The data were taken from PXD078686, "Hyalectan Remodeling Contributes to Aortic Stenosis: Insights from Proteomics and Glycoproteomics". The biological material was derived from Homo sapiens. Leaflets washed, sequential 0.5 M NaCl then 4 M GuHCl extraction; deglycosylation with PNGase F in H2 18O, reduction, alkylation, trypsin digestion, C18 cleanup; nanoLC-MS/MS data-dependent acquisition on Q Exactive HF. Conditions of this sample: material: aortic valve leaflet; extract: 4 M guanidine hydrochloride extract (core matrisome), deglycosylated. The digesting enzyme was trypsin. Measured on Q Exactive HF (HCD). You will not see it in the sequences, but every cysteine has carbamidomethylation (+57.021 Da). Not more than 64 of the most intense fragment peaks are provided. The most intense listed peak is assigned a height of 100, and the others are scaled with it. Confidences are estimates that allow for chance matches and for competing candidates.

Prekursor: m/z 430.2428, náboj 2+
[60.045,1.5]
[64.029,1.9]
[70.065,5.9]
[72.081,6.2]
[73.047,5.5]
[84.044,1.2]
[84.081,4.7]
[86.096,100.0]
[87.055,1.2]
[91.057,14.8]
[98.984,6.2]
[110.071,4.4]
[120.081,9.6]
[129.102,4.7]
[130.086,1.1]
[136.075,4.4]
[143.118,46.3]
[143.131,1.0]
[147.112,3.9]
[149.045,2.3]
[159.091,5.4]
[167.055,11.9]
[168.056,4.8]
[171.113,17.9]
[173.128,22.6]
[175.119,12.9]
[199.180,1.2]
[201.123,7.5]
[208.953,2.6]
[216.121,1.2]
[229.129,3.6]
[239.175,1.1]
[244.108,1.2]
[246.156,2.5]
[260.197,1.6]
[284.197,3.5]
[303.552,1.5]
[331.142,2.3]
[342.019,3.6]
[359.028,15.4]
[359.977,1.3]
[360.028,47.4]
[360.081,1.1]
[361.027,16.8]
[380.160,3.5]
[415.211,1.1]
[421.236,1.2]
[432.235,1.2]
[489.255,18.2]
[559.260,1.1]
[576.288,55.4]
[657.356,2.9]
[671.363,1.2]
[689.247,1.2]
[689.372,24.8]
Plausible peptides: {"GLLSGWAR": "firm, 99%"}
PTMs: none; Monoisotopic mass: 858.4712 Da; Mass error: -0.2 ppm; Share of listed intensity explained: 63%; Bonds covered: 6 of 7; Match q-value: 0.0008; Precursor neutral mass: 858.471 Da; Order not fixed by the main ion series: G1-L2
Annotation: 60.045: S immonium | 86.096: L/I immonium | 143.118: a2 | 159.091: W immonium | 171.113: b2 | 173.128: internal LS-CO | 175.119: y1 | 201.123: internal LS | 229.129: y2-NH3 | 244.108: internal GW | 246.156: y2 | 284.197: b3 | 331.142: internal SGW | 415.211: y3-NH3 | 421.236: precursor-H2O++ | 432.235: y3 | 489.255: y4 | 559.260: y5-NH3 | 576.288: y5 | 671.363: y6-H2O | 689.372: y6